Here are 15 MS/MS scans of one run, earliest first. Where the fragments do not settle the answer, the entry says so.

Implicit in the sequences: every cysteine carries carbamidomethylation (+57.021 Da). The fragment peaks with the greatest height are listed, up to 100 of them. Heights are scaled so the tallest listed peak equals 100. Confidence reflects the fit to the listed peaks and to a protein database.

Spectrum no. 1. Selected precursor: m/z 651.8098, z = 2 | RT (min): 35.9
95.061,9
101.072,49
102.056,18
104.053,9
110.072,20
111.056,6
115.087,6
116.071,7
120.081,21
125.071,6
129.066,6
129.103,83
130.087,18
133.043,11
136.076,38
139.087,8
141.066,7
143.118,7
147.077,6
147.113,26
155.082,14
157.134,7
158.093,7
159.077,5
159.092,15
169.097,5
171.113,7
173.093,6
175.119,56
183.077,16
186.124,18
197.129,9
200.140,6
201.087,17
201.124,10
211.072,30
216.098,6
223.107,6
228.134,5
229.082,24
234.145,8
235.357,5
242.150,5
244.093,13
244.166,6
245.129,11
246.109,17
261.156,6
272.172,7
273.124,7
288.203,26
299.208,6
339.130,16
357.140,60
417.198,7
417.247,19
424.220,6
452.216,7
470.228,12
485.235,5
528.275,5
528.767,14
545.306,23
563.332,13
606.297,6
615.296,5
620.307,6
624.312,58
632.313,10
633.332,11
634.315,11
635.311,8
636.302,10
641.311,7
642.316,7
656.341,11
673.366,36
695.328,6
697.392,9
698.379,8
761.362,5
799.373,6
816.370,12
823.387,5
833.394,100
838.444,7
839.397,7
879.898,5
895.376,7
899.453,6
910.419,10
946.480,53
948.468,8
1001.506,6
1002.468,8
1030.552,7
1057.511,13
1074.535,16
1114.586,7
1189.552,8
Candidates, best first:
1. (+42.01)-ADQLCQQELR, 0.85
Error: +1.3 ppm | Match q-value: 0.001
Ions assigned:
y1 175.119
y2 288.203
y3 417.247
y4 545.306
y5 673.366
y6 833.394
y6^2 417.198
y7 946.480
y8 1074.535
b2 229.082
b3 357.140
b4 470.228
y1-NH3 158.093
y4-NH3 528.275
y5-NH3 656.341
y6-NH3 816.370
y8-NH3 1057.511
y8-H2O^2 528.767
b2-H2O 211.072
b3-H2O 339.130
b4-H2O 452.216
a2 201.087
imm Q 101.072
imm E 102.056
imm C(cam) 133.043

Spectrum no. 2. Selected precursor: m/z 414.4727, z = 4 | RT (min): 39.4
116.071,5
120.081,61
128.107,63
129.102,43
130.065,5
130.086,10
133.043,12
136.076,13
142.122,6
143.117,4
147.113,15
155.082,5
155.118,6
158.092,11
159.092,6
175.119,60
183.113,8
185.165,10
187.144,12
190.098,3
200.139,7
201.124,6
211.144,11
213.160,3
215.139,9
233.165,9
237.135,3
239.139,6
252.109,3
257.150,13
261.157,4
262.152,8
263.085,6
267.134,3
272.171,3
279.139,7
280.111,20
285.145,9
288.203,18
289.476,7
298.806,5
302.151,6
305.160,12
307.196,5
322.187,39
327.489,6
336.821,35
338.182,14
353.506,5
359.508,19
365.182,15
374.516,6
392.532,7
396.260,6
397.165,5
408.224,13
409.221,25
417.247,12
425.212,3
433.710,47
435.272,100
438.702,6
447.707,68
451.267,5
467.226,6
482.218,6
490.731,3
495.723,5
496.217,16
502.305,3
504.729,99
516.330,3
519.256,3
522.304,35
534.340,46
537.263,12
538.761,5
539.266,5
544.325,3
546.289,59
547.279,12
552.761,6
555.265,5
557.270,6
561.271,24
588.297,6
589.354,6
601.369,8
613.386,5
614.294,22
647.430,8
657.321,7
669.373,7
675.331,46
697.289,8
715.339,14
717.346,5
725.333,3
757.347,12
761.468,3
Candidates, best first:
1. (+27.99)-KREDAEHNLVLFR, 0.35
2. K(+27.99)REDAEHNLVLFR, 0.05
The fragments leave the site open.
Ions assigned (first sequence):
y1 175.119
y2 322.187
y3 435.272
y4 534.340
y5 647.430
y6 761.468
b4 557.270
b4^2 279.139
b6 757.347
b7^2 447.707
b7^3 298.806
b8^2 504.729
b8^3 336.821
b9^2 561.271
b9^3 374.516
y1-NH3 158.092
y2-NH3 305.160
y4-H2O 516.330
b3-NH3 425.212
b7-H2O^2 438.702
b8-H2O^2 495.723
b8-NH3^2 496.217
b9-NH3^2 552.761
a1 129.102
int. LV-CO 185.165
int. LV 213.160
int. LF-CO 233.165
int. HN 252.109
int. LF 261.157
imm F 120.081

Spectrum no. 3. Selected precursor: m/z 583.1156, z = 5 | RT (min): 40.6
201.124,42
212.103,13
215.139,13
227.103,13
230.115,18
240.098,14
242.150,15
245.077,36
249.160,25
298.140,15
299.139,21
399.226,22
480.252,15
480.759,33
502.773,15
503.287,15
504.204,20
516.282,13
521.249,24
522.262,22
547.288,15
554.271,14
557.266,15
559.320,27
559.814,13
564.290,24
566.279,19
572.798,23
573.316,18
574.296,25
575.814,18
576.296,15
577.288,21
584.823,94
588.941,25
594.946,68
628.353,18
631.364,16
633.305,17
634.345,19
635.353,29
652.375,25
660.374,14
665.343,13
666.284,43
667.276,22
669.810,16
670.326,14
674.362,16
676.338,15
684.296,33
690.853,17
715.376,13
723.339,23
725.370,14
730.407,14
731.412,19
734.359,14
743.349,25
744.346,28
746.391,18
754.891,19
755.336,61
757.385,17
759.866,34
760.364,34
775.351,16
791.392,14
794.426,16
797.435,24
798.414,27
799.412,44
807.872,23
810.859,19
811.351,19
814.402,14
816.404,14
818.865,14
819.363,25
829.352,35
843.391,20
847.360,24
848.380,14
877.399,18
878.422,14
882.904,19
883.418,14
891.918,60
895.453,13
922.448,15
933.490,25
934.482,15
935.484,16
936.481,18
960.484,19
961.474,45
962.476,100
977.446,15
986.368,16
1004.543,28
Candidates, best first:
1. KHFNTGPKPNSTAAGVSVIATTALDKER isolated at M+1, 0.75
Ions assigned:
y4 547.288
y5 660.374
y6 731.412
y8 933.490
y9 1004.543
y9^2 502.773
y10^2 559.320
y12^2 652.375
y14^2 730.407
y19^3 635.353
b13^2 690.853
b15^2 754.891
b15-NH3^2 746.391

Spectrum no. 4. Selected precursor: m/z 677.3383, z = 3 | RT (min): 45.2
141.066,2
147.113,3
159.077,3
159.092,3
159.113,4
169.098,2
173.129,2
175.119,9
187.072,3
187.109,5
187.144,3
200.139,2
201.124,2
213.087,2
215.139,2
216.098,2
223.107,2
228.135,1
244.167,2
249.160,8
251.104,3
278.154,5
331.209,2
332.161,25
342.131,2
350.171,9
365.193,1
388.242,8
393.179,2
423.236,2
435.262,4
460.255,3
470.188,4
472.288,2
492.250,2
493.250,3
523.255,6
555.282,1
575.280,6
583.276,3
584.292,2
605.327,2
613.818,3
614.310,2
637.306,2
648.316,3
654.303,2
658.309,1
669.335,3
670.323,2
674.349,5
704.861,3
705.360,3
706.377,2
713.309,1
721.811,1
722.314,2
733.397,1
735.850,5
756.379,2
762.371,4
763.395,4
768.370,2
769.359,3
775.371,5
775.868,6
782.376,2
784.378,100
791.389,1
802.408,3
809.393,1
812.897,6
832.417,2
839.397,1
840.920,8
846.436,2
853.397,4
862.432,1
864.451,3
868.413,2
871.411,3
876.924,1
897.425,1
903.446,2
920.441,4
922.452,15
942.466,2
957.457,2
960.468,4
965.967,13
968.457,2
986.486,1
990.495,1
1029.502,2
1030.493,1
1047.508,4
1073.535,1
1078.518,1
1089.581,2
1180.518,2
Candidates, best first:
1. VSYIPDEQIAQGPEN(+0.98)GRR, 0.98
Error: +3.2 ppm | Source protein: Insulin-like growth factor 2 mRNA-binding protein 1 (IGF2BP1, Q9NZI8)
Ions assigned:
y1 175.119
y3 388.242
y9^2 493.250
y11^2 613.818
y13^2 735.850
y14^2 784.378
y15^2 840.920
y16^2 922.452
y17^2 965.967
b2 187.109
b3 350.171
y7-H2O 768.370
y7-NH3 769.359
y8-NH3 897.425
y9-NH3 968.457
y12-H2O^2 669.335
y14-H2O^2 775.371
y14-NH3^2 775.868
y17-NH3^2 957.457
b2-H2O 169.098
b3-H2O 332.161
a2 159.113
int. PD 213.087
int. SY-CO 223.107
int. SY 251.104
int. PDE 342.131
int. PDEQ 470.188
int. PDEQI 583.276

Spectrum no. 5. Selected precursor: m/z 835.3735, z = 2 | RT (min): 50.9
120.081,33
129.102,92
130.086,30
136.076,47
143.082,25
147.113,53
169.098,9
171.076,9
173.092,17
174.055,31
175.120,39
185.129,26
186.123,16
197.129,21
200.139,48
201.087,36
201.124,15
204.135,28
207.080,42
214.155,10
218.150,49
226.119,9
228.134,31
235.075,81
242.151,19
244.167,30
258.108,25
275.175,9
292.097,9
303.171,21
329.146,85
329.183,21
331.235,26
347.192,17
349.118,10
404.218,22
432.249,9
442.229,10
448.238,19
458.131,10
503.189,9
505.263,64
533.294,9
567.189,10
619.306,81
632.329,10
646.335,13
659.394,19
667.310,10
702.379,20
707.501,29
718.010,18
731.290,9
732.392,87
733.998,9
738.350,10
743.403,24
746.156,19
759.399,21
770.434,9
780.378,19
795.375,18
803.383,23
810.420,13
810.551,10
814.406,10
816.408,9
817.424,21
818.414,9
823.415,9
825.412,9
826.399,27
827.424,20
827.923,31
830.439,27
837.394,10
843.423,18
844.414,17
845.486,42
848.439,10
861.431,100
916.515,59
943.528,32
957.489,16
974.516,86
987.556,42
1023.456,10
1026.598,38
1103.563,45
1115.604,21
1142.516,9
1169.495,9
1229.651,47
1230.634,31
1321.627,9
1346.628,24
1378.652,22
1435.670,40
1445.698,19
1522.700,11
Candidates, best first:
1. M(+15.99)SGGW(+31.99)ELELNGTEAK, 0.90
Error: +1.4 ppm | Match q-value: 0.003 | Source protein: Complement component 1 Q subcomponent-binding protein, mitochondrial (C1QBP, Q07021)
Ions assigned:
y1 147.113
y2 218.150
y3 347.192
y4 448.238
y5 505.263
y6 619.306
y7 732.392
y8 861.431
y9 974.516
y10 1103.563
y11 1321.627
y12 1378.652
y13 1435.670
y14 1522.700
b2 235.075
b3 292.097
b4 349.118
b5 567.189
y1-H2O 129.102
y1-NH3 130.086
y2-H2O 200.139
y2-NH3 201.124
y3-H2O 329.183
y8-H2O 843.423
y9-NH3 957.489
b2-CH4SO 171.076
b5-CH4SO 503.189
a2 207.080

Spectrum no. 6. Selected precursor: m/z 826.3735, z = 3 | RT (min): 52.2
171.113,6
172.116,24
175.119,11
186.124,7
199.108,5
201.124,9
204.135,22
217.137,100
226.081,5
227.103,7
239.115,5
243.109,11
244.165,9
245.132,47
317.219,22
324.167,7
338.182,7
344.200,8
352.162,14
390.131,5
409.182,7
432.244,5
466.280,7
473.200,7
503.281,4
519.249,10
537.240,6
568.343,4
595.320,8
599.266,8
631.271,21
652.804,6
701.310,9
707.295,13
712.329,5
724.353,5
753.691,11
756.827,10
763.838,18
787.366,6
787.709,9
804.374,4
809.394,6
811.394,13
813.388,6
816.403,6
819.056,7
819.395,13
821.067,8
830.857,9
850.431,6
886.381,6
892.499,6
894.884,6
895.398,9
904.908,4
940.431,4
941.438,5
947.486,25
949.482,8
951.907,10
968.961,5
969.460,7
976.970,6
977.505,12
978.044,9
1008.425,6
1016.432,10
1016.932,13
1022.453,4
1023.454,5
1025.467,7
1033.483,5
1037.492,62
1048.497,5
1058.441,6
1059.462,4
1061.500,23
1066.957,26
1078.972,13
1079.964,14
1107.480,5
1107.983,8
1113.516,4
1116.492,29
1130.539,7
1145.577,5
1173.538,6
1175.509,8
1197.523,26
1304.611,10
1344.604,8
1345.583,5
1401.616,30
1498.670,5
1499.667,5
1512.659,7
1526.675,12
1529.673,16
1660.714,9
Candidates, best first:
1. MIVTENQMQGFCPESEEKYR isolated at M+1, 0.99
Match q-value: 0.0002 | Source protein: P2X purinoceptor 3 (P2RX3, P56373)
Ions assigned:
y1 175.119
y2 338.182
y3 466.280
y4 595.320
y6 811.394
y7 940.431
y8 1037.492
y8^2 519.249
y9 1197.523
y9^2 599.266
y10 1344.604
y11 1401.616
y11^2 701.310
y12 1529.673
y13 1660.714
y13^2 830.857
y14^2 894.884
y15^2 951.907
y16^2 1016.432
y17^2 1066.957
y18^2 1116.492
b2 245.132
b3 344.200
b7 816.403
y12-NH3 1512.659
y12-NH3^2 756.827
y14-NH3^2 886.381
y17-NH3^2 1058.441
y18-H2O^2 1107.480
y18-NH3^2 1107.983
a2 217.137
int. PE-CO 199.108
int. VT 201.124
int. PE 227.103
int. NQ 243.109
int. TENQ 473.200
y7 13C 941.438
y16^2 13C 1016.932

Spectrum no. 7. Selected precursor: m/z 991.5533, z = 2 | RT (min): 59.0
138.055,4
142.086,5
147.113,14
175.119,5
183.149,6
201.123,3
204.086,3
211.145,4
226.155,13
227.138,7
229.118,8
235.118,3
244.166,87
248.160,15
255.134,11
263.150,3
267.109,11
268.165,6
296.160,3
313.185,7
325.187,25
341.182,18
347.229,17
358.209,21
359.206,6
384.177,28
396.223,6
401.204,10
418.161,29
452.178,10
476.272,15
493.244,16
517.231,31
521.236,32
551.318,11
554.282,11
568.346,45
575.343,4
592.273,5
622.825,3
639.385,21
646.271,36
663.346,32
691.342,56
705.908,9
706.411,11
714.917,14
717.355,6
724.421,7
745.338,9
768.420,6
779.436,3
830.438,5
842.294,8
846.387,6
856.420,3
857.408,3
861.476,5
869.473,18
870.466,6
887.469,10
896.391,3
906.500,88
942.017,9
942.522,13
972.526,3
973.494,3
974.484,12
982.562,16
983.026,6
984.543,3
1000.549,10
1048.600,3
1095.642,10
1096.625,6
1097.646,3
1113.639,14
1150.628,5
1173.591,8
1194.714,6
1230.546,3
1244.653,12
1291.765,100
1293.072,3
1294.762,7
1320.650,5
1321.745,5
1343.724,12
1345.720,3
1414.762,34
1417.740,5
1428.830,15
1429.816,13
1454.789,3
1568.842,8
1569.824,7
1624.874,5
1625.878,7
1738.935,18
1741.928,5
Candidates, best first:
1. VAPE(+14.02)EHPILLTEAPLNPK, 0.45
2. VAPEE(+14.02)HPILLTEAPLNPK, 0.45
The fragments leave the site open.
Ions assigned (first sequence):
y1 147.113
y2 244.166
y3 358.209
y5 568.346
y6 639.385
y7 768.420
y8 869.473
y9 982.562
y10 1095.642
y16^2 906.500
y17^2 942.017
b3 268.165
b8 887.469
b9 1000.549
b10 1113.639
b12 1343.724
b13 1414.762
b15 1624.874
b16 1738.935
y2-H2O 226.155
y2-NH3 227.138
y3-NH3 341.182
y5-NH3 551.318
parent-NH3^2 983.026
int. PLN 325.187
int. APLN 396.223
int. PE(+14.02)EHPI 717.355
y17^2 13C 942.522
b15 13C 1625.878

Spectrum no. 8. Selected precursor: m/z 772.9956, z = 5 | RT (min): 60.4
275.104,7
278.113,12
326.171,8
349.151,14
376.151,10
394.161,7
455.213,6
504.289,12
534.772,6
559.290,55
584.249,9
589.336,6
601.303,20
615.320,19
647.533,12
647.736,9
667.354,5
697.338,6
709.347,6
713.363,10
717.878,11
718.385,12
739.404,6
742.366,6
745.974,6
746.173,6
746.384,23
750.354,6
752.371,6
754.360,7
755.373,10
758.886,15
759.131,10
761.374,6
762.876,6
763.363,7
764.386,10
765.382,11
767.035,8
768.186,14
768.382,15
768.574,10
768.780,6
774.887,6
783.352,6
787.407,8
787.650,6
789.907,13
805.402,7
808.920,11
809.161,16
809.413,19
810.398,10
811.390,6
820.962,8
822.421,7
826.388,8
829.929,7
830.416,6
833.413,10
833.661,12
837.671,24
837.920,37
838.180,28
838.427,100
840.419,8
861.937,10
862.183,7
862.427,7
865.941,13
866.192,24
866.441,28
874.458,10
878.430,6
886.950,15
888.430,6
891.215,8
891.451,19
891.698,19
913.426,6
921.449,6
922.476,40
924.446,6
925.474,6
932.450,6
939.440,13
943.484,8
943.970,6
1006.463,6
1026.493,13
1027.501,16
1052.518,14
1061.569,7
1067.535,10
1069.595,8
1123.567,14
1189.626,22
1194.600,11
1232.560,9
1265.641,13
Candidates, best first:
1. GLGQSYIDKVQPEVEELEPAPSGPGQQVADKHELGR isolated at M+3, 0.90
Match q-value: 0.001 | Source protein: Synaptotagmin-5 (SYT5, O00445)
Ions assigned:
y13^2 717.878
y14^2 746.384
y15^2 789.907
y16^2 838.427
y16^3 559.290
y18^2 922.476
y18^3 615.320
b10 1061.569
b11 1189.626
b15^2 822.421
b17^2 943.484
b16-NH3^2 878.430
int. PEV 326.171
int. PEVE 455.213
int. PEVEEL 697.338
y13^2 13C 718.385

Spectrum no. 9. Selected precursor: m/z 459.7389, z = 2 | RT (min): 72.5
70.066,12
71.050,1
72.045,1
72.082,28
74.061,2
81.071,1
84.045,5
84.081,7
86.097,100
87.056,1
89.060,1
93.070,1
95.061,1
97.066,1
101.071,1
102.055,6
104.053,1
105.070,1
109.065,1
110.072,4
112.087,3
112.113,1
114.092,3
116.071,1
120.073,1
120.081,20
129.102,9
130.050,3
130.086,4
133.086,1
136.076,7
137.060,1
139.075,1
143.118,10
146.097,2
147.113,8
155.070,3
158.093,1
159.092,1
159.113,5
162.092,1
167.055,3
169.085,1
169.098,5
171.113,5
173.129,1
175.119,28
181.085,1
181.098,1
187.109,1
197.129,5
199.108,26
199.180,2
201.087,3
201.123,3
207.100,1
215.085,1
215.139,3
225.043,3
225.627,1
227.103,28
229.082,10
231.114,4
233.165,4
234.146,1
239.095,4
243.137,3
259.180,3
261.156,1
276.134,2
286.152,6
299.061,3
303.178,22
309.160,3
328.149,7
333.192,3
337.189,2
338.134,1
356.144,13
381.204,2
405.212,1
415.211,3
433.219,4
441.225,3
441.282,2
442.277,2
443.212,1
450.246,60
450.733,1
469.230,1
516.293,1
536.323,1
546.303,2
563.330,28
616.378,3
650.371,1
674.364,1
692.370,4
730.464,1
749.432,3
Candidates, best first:
1. (+26.02)-EAELKM(+15.99)R, 0.45
2. PEEIKM(+15.99)R, 0.40
Different peptides fit this precursor.
Ions assigned (first sequence):
y1 175.119
y3 450.246
y4 563.330
y5 692.370
b2 227.103
b3 356.144
b4 469.230
y1-NH3 158.093
y3-NH3 433.219
y4-NH3 546.303
y5-H2O 674.364
b3-H2O 338.134
a2 199.108
a3 328.149
parent-H2O^2 450.733
int. AE 201.087
imm E-H2O 84.045
imm K-NH3 84.081
imm L/I 86.097
imm E 102.055
imm M 104.053
imm R-NH3 112.087

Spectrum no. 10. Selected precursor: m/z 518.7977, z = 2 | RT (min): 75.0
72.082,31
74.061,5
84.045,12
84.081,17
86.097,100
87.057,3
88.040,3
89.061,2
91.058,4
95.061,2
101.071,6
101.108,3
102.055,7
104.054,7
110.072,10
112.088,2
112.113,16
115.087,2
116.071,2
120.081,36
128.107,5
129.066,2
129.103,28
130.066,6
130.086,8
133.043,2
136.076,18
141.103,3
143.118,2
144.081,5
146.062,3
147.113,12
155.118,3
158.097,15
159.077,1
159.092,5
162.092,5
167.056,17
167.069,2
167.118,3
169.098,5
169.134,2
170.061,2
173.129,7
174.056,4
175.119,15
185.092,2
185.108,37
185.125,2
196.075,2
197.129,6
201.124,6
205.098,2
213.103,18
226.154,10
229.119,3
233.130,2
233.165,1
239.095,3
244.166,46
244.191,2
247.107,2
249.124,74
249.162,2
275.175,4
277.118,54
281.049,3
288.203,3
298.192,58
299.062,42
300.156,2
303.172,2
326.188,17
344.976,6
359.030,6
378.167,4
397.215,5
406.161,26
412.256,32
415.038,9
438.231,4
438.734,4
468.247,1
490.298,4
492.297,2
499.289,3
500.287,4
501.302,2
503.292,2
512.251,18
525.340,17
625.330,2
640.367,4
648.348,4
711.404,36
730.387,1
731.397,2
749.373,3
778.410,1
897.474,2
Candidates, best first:
1. (+26.02)-IWADIPAPK, 0.85
Error: +5.3 ppm | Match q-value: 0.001
Ions assigned:
y1 147.113
y2 244.166
y4 412.256
y5 525.340
y6 640.367
y7 711.404
b2 326.188
b4 512.251
b5 625.330
y1-H2O 129.103
y1-NH3 130.086
y2-H2O 226.154
a1 112.113
a2 298.192
int. ADI 300.156
imm K-NH3 84.081
imm L/I 86.097
imm D 88.040
imm K 101.108
imm W 159.092

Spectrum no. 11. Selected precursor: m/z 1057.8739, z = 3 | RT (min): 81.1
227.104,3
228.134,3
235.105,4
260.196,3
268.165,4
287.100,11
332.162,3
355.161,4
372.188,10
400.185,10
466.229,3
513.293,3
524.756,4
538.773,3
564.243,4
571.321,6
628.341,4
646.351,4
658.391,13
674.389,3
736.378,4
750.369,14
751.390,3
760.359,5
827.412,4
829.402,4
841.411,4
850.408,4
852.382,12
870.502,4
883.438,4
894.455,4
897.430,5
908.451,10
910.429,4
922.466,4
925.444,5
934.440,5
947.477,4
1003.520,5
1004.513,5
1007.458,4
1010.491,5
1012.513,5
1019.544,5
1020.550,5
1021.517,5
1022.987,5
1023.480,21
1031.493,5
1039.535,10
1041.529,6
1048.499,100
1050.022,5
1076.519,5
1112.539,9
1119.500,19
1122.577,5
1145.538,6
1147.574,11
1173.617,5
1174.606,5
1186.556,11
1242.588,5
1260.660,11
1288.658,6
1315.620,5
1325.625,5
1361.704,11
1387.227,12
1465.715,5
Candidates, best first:
1. GGGDLPNSQEALQKLSDVTLVPVSCSELEK isolated at M+1, 0.55
Ions assigned:
y7 852.382
y9 1048.499
y9^2 524.756
y10 1147.574
y11 1260.660
y12 1361.704
b4 287.100
b5 400.185
b19-NH3^2 947.477
b20-H2O^2 1003.520
a5 372.188

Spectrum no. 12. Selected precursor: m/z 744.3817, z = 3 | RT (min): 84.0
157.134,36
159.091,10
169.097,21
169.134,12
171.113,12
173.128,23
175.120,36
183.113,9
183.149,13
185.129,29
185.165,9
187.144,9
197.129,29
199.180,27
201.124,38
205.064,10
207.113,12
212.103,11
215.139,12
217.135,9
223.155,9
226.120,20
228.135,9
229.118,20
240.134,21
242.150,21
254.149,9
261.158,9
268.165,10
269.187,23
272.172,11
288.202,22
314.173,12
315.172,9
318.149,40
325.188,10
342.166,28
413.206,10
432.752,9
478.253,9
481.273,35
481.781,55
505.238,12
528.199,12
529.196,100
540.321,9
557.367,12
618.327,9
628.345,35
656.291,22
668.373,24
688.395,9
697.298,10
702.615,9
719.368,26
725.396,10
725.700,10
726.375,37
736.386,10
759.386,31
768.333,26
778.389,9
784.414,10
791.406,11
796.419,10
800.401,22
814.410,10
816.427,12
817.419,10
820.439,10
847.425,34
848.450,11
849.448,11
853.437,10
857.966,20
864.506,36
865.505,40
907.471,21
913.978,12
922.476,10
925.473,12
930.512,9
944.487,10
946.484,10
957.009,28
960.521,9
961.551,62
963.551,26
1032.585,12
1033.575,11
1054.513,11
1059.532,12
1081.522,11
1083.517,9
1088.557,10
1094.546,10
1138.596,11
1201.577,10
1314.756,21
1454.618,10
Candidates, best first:
1. M(+15.99)GLALTALNKFEEAVTSYQK isolated at M+1, 0.40
2. M(+15.99)GLALTALN(+0.98)KFEEAVTSYQK, 0.10
3. LDYGQHVVAGTPGRVFDMIR, 0.10
Ions assigned (first sequence):
y6 725.396
y7 796.419
y8 925.473
y9 1054.513
y10 1201.577
y14^2 814.410
y17^2 957.009
b2 205.064
b3 318.149
b16^2 853.437
b3-CH4SO 254.149
b4-CH4SO 325.188

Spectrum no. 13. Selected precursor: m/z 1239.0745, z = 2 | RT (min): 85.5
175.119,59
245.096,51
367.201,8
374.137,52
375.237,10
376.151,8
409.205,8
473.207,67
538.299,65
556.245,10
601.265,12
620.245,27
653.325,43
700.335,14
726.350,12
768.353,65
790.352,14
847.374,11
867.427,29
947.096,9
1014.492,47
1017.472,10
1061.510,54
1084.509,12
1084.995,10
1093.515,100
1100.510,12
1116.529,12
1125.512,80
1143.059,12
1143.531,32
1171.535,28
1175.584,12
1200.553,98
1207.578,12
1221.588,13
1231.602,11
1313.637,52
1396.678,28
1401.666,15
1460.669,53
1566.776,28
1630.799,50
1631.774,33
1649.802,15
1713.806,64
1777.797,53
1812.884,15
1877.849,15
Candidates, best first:
1. AGVPMEVM(+31.99)GLM(+15.99)LGEFVDDYTVR, 0.60
2. AGVPM(+31.99)EVMGLM(+15.99)LGEFVDDYTVR, 0.30
The fragments leave the site open.
Ions assigned (first sequence):
y1 175.119
y3 375.237
y4 538.299
y5 653.325
y6 768.353
y7 867.427
y8 1014.492
y9 1143.531
y10 1200.553
y11 1313.637
y12 1460.669
y19^2 1125.512
b8 847.374
b10 1017.472
y12-CH4SO 1396.678
y14-CH4SO 1566.776
y19-CH4SO^2 1093.515
b11-CH4SO 1100.510
int. PMEVM(+31.99) 620.245

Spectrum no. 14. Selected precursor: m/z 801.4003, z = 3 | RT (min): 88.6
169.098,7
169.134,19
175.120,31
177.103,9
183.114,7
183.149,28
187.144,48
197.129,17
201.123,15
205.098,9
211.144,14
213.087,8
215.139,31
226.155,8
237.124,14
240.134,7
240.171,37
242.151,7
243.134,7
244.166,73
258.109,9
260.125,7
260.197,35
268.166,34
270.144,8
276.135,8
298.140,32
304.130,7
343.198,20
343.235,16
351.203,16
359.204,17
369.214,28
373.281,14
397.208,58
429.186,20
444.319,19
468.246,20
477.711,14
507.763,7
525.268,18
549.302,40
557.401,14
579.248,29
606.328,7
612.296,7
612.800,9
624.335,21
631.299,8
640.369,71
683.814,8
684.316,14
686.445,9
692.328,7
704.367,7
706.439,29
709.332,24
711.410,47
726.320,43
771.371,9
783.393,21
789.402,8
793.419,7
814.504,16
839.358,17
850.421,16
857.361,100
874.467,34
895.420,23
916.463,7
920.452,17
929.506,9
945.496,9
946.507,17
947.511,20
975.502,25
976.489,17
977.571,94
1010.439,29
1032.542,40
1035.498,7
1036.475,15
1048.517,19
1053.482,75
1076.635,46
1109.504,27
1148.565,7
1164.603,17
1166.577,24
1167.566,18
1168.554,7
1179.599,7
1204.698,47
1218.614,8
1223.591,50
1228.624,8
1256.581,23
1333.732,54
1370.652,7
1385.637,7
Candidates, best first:
1. (+42.01)-LNDGHFMPVLGFGTYAPAEVPK, 0.75
Ions assigned:
y2 244.166
y3 343.235
y6 640.369
y7 711.410
y8 874.467
y9 975.502
y10 1032.542
y11 1179.599
b2 270.144
b5 579.248
b6 726.320
b7 857.361
b7^2 429.186
b8^2 477.711
b9 1053.482
b10 1166.577
b11 1223.591
b11^2 612.296
b12 1370.652
y2-H2O 226.155
y10-H2O^2 507.763
y12-H2O 1218.614
b7-H2O 839.358
b10-H2O 1148.565
a2 242.151
int. APA 240.134
int. PAE 298.140
int. PAEV 397.208
b11^2 13C 612.800

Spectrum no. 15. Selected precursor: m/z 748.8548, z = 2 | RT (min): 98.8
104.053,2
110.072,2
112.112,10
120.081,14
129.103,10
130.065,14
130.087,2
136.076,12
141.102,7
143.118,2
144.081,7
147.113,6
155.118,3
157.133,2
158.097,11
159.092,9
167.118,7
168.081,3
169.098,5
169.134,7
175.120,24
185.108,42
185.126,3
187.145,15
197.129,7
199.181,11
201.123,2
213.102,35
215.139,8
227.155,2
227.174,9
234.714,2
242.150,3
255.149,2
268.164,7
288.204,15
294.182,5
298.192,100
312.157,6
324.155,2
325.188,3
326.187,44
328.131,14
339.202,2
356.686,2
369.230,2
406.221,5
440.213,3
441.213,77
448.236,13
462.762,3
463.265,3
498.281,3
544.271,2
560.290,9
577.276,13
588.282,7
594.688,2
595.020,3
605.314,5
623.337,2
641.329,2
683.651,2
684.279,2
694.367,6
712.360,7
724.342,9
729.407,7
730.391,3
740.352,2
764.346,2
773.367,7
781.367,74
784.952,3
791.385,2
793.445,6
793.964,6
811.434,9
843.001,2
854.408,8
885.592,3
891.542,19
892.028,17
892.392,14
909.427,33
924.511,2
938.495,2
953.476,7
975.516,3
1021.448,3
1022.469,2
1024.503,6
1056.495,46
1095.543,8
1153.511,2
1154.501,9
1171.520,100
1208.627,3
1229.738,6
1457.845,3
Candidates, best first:
1. (+26.02)-LWDFQGFECIR, 0.85
Error: +2.2 ppm | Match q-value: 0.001
Ions assigned:
y1 175.120
y2 288.204
y3 448.236
y4 577.276
y5 724.342
y6 781.367
y7 909.427
y8 1056.495
y9 1171.520
b2 326.187
b3 441.213
b4 588.282
b6 773.367
y6-NH3 764.346
y7-NH3 892.392
y9-H2O 1153.511
y9-NH3 1154.501
a1 112.112
a2 298.192
a4 560.290
imm F 120.081
imm W 159.092

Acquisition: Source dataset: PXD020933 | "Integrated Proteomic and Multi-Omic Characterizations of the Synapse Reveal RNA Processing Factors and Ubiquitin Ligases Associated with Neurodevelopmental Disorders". Species listed for the study: Homo sapiens and Mus musculus. The sample: strain: hiPSC-derived induced neurons; material: induced neurons; time: 3 weeks; extract: postsynaptic density fraction. The digesting enzyme was trypsin. Run on Q Exactive, fragmented with HCD.